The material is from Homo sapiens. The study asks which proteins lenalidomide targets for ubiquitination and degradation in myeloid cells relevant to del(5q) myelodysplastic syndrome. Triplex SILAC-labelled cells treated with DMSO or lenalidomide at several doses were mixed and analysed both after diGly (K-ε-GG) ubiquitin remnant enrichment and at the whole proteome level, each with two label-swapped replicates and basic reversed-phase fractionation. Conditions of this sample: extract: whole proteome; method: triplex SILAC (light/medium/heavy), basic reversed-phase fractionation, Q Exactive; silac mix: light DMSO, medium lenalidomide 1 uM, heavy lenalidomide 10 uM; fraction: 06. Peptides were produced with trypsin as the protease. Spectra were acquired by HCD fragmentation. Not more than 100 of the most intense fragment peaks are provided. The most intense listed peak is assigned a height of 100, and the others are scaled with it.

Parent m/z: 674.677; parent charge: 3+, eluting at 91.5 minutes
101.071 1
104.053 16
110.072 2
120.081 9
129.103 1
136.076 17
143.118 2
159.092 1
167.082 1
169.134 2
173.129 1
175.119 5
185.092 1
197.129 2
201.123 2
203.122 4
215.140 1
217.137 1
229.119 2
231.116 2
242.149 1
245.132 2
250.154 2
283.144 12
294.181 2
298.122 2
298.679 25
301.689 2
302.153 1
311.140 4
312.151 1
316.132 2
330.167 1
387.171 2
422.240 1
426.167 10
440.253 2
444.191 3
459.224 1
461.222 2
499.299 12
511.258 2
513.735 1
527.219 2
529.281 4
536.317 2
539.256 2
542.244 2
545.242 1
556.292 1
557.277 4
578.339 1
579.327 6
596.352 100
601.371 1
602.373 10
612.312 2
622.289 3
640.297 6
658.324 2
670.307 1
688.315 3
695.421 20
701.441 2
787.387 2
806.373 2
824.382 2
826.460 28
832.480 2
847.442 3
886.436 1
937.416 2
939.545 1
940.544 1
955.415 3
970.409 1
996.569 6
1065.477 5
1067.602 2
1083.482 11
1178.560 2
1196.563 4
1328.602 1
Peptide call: YFDLTPSMAGIMVPPVQR (0.99)
Modified residues: none
Elemental formula: C92H144N22O25S2
Monoisotopic mass: 2021.0114 Da
Intensity explained: 86%
Bond coverage: 13 of 17
Source protein: Neurobeachin-like protein 2 (NBEAL2, Q6ZNJ1)
Location: 580-597
Taxon: Homo sapiens
Precursor neutral mass: 2021.009 Da
Order taken from the database: Y1-F2, P6-S7, P15-Q17
Peak identities:
mz,ion
101.071,Imm-Q
104.053,Imm-M
120.081,Imm-F
136.076,Imm-Y
167.082,int(PS-H2O)
169.134,int(VP-CO)
175.119,y1
185.092,int(PS)
197.129,int(VP)
201.123,int(DL-CO)
203.122,int(MV-CO)
215.140,int(LT)
217.137,int(IM-CO)
229.119,int(DL)
231.116,int(MV)
242.149,int(AGI)
245.132,int(IM)
250.154,y4++
283.144,a2
294.181,int(VPP)
298.122,int(PSM-H2O)
298.679,y5++
302.153,int(GIM)
311.140,b2
316.132,int(PSM)
330.167,int(DLT)
387.171,int(PSMA)
422.240,int(PPVQ)
426.167,b3
444.191,int(PSMAG)
499.299,y4
511.258,a4
539.256,b4
557.277,int(PSMAGI)
579.327,y5-NH3
596.352,y5
622.289,b5-H2O
640.297,b5
695.421,y6
806.373,b7-H2O
824.382,b7
826.460,y7
847.442,y16-H2O++
937.416,b8-H2O
939.545,y8
955.415,b8
996.569,y9
1065.477,b10-H2O
1067.602,y10
1083.482,b10
1178.560,b11-H2O
1196.563,b11